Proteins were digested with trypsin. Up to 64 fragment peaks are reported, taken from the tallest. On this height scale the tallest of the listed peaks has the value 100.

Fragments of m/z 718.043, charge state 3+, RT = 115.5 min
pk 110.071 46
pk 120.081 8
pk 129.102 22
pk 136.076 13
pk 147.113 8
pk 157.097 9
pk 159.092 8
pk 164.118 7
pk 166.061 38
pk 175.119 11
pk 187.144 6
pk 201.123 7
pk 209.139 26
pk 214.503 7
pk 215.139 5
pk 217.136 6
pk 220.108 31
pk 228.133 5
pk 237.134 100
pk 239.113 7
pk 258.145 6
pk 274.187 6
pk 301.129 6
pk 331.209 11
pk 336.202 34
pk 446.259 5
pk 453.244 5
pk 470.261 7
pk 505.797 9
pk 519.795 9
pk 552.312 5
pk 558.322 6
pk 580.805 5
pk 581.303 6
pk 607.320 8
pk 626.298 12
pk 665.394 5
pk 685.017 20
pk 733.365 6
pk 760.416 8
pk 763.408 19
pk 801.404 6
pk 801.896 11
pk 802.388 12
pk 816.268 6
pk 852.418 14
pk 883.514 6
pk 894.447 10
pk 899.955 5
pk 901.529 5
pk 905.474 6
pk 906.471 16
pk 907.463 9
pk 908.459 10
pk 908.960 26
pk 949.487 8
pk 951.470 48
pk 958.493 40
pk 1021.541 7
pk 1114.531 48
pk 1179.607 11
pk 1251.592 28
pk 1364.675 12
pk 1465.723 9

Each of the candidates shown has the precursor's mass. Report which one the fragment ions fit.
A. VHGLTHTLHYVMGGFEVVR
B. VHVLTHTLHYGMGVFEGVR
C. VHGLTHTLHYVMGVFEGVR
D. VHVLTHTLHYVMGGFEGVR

Option B, VHVLTHTLHYGMGVFEGVR.

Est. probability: 0.99
Ion assignments:
110.071: imm H
120.081: imm F
129.102: internal GV-28
136.076: imm Y
157.097: internal GV
175.119: y1
187.144: internal LT-28
209.139: a2
215.139: internal LT
237.134: b2
239.113: internal TH
274.187: y2
301.129: internal HY
331.209: y3
336.202: b3
453.244: internal LTHT
519.795: b9^2
607.320: y5
626.298: y11^2
685.017: y18^3
733.365: y13^2
763.408: y7
801.896: y14^2
852.418: y15^2
883.514: b8-18
894.447: y8
899.955: y16-18^2
901.529: b8
908.960: y16^2
949.487: y17-18^2
951.470: y9
958.493: y17^2
1114.531: y10
1251.592: y11
1364.675: y12
1465.723: y13